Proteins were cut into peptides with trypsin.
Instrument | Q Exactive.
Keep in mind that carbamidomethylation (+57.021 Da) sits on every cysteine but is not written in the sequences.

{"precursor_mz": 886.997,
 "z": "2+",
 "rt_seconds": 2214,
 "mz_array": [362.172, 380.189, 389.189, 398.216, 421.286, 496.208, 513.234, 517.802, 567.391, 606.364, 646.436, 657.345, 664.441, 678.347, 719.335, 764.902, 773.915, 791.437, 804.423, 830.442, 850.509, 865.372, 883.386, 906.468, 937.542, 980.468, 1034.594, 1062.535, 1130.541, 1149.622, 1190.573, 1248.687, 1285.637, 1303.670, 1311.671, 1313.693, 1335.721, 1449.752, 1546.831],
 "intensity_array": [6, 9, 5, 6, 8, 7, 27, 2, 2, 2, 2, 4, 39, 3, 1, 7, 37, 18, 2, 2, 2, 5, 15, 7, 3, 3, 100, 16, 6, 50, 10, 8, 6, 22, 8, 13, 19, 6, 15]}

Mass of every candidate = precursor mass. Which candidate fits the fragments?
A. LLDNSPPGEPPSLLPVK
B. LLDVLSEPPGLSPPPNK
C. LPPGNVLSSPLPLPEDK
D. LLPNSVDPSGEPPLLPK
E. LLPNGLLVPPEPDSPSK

D, LLPNSVDPSGEPPLLPK.

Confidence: confident
Explained peaks: y(5) at 567.391; y(6) at 664.441; y(8) at 850.509; y(9) at 937.542; y(10) at 1034.594; y(10)++ at 517.802; y(11) at 1149.622; y(12) at 1248.687; y(13) at 1335.721; y(14) at 1449.752; y(15) at 1546.831; y(15)++ at 773.915; b(13) at 1303.670; y(15)-H2O++ at 764.902; b(6)-H2O at 606.364; b(9)-NH3 at 906.468; b(13)-H2O at 1285.637; PPLL internal at 421.286; PNSVD internal at 513.234